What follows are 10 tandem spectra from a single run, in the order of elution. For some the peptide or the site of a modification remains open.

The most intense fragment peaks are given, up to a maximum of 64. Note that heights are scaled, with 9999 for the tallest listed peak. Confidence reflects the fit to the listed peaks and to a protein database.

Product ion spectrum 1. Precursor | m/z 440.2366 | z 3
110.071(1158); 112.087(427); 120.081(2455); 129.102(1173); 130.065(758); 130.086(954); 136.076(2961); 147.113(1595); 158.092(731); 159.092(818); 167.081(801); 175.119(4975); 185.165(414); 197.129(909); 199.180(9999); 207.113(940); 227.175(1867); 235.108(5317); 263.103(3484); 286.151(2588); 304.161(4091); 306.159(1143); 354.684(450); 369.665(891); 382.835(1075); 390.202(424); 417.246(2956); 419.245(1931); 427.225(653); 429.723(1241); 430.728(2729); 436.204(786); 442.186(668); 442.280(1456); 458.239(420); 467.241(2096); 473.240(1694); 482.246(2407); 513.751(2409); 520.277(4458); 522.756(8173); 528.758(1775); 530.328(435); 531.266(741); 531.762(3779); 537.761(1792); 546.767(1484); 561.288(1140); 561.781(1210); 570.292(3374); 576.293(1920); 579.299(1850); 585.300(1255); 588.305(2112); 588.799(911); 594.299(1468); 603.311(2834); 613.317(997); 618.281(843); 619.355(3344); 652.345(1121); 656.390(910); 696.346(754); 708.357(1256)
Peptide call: not identified

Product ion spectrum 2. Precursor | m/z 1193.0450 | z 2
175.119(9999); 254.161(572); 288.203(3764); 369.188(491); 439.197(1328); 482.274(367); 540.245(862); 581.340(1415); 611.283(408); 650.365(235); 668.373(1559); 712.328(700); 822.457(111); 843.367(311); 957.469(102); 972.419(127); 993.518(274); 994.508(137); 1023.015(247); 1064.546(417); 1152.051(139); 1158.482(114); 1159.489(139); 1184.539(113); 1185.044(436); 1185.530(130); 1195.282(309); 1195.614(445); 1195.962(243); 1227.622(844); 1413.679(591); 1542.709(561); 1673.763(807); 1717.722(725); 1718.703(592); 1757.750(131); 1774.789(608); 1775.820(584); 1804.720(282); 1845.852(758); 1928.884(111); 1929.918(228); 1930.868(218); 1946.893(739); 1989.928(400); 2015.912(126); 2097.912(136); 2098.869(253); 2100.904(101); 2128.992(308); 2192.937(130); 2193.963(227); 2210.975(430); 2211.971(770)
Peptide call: RPDIVSPGGNAYGEEMTATC(triox)LR
ID confidence: 90%
Monoisotopic mass: 2384.0737 Da
Protein: Allophycocyanin alpha chain (apcA, Q01951)
Protein positions: 62-83
Ions assigned: y1+ (175.119) | b2+ (254.161) | y2+ (288.203) | b3+ (369.188) | y3+ (439.197) | b4+ (482.274) | y4+ (540.245) | b5+ (581.340) | y5+ (611.283) | b6-H2O+ (650.365) | b6+ (668.373) | y6+ (712.328) | b8+ (822.457) | y7+ (843.367) | y8+ (972.419) | b10+ (993.518) | b11+ (1064.546) | y10+ (1158.482) | y10+ iso1 (1159.489) | p-NH3++ (1184.539) | b12+ (1227.622) | b14+ (1413.679) | b15+ (1542.709) | b16+ (1673.763) | y16+ (1717.722) | b17+ (1774.789) | y17+ (1804.720) | b18+ (1845.852) | b19-H2O+ (1928.884) | b19+ (1946.893) | b20+ (2097.912) | b21-H2O+ (2192.937) | b21-NH3+ (2193.963) | b21+ (2210.975) | y21-NH3+ (2211.971)

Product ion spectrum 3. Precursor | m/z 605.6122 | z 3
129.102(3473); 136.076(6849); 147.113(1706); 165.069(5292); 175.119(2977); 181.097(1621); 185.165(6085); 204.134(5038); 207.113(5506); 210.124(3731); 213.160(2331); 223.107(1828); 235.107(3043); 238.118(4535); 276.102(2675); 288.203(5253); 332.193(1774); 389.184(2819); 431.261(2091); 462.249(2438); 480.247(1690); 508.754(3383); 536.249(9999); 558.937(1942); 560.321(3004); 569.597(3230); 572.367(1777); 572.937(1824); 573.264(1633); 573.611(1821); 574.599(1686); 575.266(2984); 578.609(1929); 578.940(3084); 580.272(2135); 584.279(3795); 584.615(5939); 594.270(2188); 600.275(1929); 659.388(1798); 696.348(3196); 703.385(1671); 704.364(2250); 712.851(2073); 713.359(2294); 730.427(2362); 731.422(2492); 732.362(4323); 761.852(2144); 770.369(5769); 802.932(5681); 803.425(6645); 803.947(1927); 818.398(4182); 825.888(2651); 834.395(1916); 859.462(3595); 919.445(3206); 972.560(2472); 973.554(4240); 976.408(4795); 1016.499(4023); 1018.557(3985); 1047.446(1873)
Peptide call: no reliable match

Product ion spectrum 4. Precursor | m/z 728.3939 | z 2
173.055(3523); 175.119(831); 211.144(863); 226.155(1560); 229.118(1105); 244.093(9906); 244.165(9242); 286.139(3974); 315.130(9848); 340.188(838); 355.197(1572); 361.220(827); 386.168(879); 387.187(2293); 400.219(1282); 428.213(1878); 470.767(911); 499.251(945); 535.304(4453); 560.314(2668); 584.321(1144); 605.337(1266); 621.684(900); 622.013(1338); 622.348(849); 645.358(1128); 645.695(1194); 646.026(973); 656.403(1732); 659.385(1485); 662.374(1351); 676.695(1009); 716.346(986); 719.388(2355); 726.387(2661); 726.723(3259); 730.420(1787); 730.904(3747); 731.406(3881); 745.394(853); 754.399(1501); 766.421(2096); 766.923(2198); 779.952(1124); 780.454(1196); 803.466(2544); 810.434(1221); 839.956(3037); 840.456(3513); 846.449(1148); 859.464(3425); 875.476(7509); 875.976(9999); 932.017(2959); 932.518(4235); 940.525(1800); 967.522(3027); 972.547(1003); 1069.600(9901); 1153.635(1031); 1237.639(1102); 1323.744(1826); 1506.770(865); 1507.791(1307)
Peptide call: (fo)-SLGTPIEAVAQSVR
ID confidence: 55%
Alternative assignments: S(fo)LGTPIEAVAQSVR (30%)
Protein: Allophycocyanin alpha chain (apcA, Q01951)
Protein positions: 118-131
Ions assigned, taking the likeliest candidate: y1+ (175.119) | b2+ (229.118) | b3+ (286.139) | internal PIE (340.188) | y3+ (361.220) | b4+ (387.187) | y10++ (535.304) | y5+ (560.314) | y12-H2O++ (605.337) | y6+ (659.385) | p-H2O++ (719.388) | y7+ (730.420) | y8+ (859.464) | y9+ (972.547) | y10+ (1069.600)

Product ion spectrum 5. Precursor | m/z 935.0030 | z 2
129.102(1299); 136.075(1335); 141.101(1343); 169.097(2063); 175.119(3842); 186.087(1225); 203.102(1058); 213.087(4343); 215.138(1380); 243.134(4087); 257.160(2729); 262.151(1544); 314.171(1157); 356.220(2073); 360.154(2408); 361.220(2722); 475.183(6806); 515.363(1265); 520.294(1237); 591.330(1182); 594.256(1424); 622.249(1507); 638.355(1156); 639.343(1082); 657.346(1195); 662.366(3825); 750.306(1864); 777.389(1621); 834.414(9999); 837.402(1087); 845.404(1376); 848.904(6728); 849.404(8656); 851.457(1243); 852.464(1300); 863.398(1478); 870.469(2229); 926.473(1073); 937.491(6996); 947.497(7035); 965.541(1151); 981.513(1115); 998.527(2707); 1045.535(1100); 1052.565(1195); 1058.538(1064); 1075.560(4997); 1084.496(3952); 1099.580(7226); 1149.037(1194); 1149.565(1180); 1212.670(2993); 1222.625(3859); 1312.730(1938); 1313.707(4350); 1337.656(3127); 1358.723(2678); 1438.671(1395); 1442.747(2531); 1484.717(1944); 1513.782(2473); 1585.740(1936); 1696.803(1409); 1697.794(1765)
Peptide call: LEIAETLTQN(-nh3)ADLIVSR
ID confidence: 65%
Ions assigned: y1+ (175.119) | a2+ (215.138) | b2+ (243.134) | y2+ (262.151) | internal EIA (314.171) | b3+ (356.220) | y3+ (361.220) | b6+ (657.346) | y8-H2O+ (852.464) | y8+ (870.469) | y9+ (998.527) | y10+ (1099.580) | y12+ (1313.707) | y13+ (1442.747) | y14+ (1513.782)

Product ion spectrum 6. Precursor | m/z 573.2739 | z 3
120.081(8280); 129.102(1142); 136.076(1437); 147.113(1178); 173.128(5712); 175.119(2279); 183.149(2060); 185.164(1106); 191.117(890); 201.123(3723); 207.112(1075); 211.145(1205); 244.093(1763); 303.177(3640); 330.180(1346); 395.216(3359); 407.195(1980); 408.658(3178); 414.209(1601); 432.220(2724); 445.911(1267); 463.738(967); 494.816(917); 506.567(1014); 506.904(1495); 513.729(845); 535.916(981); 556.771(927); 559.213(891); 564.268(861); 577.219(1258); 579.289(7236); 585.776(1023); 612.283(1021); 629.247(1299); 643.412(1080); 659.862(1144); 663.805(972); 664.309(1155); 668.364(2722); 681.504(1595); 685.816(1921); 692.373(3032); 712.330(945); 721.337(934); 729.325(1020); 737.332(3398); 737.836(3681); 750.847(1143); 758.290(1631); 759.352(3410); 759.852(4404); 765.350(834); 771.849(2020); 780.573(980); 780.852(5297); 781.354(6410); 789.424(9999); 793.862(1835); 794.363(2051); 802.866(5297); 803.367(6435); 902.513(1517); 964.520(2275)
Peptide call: LSFAETELPLFEQR and a calcium ion in place of two protons (+37.947 Da), position not fixed by the fragments
ID confidence: 90%
Protein: ATP synthase gamma chain (atpG, P17253)
Protein positions: 60-73
Ions assigned: imm. F (120.081) | a2+ (173.128) | y1+ (175.119) | internal LP-CO (183.149) | b2+ (201.123) | internal LP (211.145) | y2+ (303.177) | b3-H2O+ (330.180) | y6++ (395.216) | y3-H2O+ (414.209) | y3+ (432.220) | y12+++ (506.567) | y12+++ iso1 (506.904) | y4+ (579.289) | y9++ (585.776) | y11++ (685.816) | y5+ (692.373) | y12++ (759.352) | y12++ iso1 (759.852) | y6+ (789.424) | y13-H2O++ (793.862) | y13-H2O++ iso1 (794.363) | y13++ (802.866) | y13++ iso1 (803.367) | y7+ (902.513)

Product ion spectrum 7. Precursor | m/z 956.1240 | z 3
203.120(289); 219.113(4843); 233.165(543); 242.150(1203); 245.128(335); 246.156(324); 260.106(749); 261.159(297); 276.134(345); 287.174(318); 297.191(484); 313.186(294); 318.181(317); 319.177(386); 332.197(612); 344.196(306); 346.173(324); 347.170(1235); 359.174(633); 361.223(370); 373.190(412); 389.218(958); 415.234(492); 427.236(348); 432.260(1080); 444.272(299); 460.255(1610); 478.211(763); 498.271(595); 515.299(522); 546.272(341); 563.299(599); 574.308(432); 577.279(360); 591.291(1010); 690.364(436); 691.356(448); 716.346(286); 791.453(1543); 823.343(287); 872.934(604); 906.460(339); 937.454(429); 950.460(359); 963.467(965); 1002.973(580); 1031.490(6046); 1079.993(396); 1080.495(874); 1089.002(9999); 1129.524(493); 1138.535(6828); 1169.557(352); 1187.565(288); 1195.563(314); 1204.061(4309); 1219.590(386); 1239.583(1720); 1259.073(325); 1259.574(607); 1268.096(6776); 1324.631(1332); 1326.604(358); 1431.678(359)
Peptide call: AFIGAMVN(deam)GMEYLQTFGEDTVPYRR
ID confidence: 90%
Monoisotopic mass: 2865.3466 Da
Protein: Phycobiliprotein ApcE (apcE, Q55544)
Protein positions: 833-857
Ions assigned: b2+ (219.113) | internal FI-CO (233.165) | internal LQ (242.150) | internal GAM (260.106) | internal FI (261.159) | internal FIG (318.181) | b3+ (332.197) | internal GAMV (359.174) | a4+ (361.223) | internal IGAM (373.190) | b4+ (389.218) | a5+ (432.260) | b5+ (460.255) | a6+ (563.299) | y4-NH3+ (574.308) | b6+ (591.291) | b7+ (690.364) | y6+ (791.453) | y14++ (872.934) | y15++ (937.454) | y16++ (1002.973) | y17++ (1031.490) | y18-H2O++ (1079.993) | y18-NH3++ (1080.495) | y18++ (1089.002) | y19-H2O++ (1129.524) | y19++ (1138.535) | y20++ (1204.061) | y21++ (1239.583) | y22-H2O++ (1259.073) | y22-NH3++ (1259.574) | y22++ (1268.096) | y23++ (1324.631)

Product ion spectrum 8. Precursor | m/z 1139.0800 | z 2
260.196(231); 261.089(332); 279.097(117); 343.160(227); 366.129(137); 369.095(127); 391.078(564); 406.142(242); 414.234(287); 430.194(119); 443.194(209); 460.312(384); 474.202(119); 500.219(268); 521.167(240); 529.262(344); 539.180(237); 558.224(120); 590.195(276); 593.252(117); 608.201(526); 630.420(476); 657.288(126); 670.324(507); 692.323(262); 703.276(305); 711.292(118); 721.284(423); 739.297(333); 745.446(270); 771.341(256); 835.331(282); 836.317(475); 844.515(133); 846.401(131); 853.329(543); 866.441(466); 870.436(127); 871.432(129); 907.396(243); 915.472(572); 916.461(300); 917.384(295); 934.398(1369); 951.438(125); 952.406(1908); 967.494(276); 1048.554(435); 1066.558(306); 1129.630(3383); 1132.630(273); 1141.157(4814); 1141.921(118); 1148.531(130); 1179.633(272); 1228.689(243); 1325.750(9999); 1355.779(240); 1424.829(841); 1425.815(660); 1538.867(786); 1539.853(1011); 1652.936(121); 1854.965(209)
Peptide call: EMYN(deam)SLNVPVPGMVDAVTVLK
ID confidence: 99%
Monoisotopic mass: 2276.1432 Da
Protein: Allophycocyanin subunit alpha-B (apcD, P72870)
Protein positions: 114-134
Ions assigned: y2+ (260.196) | b2+ (261.089) | internal YN(deam) (279.097) | internal YN(deam)S (366.129) | b3-H2O+ (406.142) | internal SLNV (414.234) | internal N(deam)SLN (430.194) | y4+ (460.312) | internal PGMVD (500.219) | b4-H2O+ (521.167) | b4+ (539.180) | b5-H2O+ (608.201) | y6+ (630.420) | b6-H2O+ (721.284) | b6+ (739.297) | y7+ (745.446) | b7-H2O+ (835.331) | b7-NH3+ (836.317) | y8+ (844.515) | b8-H2O+ (934.398) | b8+ (952.406) | y11+ (1129.630) | b10+ (1148.531) | y12+ (1228.689) | y13+ (1325.750) | y14+ (1424.829) | y15+ (1538.867)

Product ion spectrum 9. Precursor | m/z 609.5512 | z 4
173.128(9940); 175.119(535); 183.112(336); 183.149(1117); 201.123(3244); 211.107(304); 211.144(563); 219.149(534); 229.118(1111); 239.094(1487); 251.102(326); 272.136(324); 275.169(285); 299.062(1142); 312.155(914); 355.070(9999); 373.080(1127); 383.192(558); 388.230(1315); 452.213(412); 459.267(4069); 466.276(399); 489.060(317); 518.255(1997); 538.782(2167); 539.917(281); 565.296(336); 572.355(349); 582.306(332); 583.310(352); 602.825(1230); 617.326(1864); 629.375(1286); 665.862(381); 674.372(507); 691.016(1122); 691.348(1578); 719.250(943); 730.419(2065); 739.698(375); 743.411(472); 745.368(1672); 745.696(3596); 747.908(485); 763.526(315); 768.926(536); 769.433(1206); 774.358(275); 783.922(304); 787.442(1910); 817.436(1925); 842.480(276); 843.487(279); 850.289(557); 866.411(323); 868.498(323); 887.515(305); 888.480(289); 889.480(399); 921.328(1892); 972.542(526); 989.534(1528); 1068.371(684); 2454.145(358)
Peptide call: SLYSDEMAFLASPLVGTGIAVNR with an aluminium ion in place of three protons (+23.958 Da); the site is not settled
ID confidence: 90%
Protein: Uncharacterized protein sll1526 (sll1526, P74360)
Protein positions: 416-438
Ions assigned: a2+ (173.128) | y1+ (175.119) | b2-H2O+ (183.112) | b2+ (201.123) | y2-NH3+ (272.136) | y3+ (388.230) | y4+ (459.267) | y5+ (572.355) | y6+ (629.375) | b6+ (719.250) | y7+ (730.419) | y8-H2O+ (769.433) | y8+ (787.442) | b7+ (850.289) | y9-H2O+ (868.498) | b8+ (921.328)

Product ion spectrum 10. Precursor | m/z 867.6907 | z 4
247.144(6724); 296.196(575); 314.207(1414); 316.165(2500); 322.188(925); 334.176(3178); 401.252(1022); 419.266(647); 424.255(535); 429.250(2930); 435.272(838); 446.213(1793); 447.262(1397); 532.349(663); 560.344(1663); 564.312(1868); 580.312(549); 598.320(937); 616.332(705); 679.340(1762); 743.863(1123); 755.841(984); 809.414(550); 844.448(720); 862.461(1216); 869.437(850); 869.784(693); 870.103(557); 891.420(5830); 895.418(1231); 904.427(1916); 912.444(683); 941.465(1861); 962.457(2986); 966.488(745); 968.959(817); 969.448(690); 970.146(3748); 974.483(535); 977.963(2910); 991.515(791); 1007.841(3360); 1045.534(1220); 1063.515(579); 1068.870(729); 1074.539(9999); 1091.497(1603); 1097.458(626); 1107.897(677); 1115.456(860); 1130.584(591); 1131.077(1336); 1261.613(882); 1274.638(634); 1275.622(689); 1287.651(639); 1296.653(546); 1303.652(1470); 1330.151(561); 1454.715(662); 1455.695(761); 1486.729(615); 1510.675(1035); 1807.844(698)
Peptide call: no reliable match

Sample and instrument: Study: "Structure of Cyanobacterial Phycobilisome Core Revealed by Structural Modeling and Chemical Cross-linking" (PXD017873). This sample is of Synechocystis sp. PCC 6803 substr. GT-S origin. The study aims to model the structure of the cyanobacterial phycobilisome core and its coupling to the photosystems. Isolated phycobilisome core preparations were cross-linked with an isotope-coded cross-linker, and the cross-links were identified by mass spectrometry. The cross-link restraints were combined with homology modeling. Recorded for this sample: treatment: BS3 chemical cross-linking. Proteins were digested with trypsin. The measurements were made on Q Exactive HF.